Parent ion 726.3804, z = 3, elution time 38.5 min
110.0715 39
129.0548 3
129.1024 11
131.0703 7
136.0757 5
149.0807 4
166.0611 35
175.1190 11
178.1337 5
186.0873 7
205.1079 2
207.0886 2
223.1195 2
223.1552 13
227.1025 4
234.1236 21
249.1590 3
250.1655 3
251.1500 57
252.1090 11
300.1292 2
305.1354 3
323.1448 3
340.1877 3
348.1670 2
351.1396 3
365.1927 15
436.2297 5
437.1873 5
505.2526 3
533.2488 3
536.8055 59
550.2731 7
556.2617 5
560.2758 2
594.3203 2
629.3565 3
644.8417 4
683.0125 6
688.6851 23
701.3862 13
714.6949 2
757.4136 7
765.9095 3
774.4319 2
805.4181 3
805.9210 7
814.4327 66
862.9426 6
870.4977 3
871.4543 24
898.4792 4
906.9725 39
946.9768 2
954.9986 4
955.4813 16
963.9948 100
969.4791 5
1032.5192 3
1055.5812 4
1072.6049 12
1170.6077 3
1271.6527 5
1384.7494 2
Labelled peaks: 963.9948 (y17++) | 814.4327 (y14++) | 536.8055 (y9++) | 251.1500 (b2) | 906.9725 (y16++) | 110.0715 (immonium H) | 871.4543 (y15++) | 688.6851 (y18+++) | 955.4813 (y17-NH3++) | 365.1927 (b3) | 223.1552 (a2) | 701.3862 (y12++) | 1072.6049 (y9) | 175.1190 (y1) | 252.1090 (HN internal) | 550.2731 (b5) | 805.9210 (y14-NH3++) | 757.4136 (y6-NH3) | 186.0873 (NA internal) | 862.9426 (y15-NH3++) | 556.2617 (PELTD internal) | 1271.6527 (y11-NH3) | 436.2297 (b4) | 437.1873 (HNAN internal) | 227.1025 (PE internal) | 644.8417 (y11++) | 1055.5812 (y9-NH3) | 1170.6077 (y10-NH3) | 629.3565 (y5-NH3) | 323.1448 (HNA internal) | 1032.5192 (y18++) | 765.9095 (y13++) | 870.4977 (y7-NH3) | 533.2488 (b5-NH3) | 340.1877 (PEL internal) | 594.3203 (y10++) | 348.1670 (b3-NH3) | 300.1292 (NAN internal)
Putative peptide: IHNANPELTDGQIQAMLRR, 99%
PTMs: none; Monoisotopic mass: 2176.1171 Da; Explained intensity: 80%; Bond coverage: 11 of 18; From protein: Acetyl-CoA carboxylase 1 (ACACA, Q13085); Neutral mass: 2176.119 Da

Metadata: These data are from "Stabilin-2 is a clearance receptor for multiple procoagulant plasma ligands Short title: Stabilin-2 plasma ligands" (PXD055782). Origin (species): Homo sapiens. Digested with trypsin. Fragmentation: HCD; instrument: Q Exactive.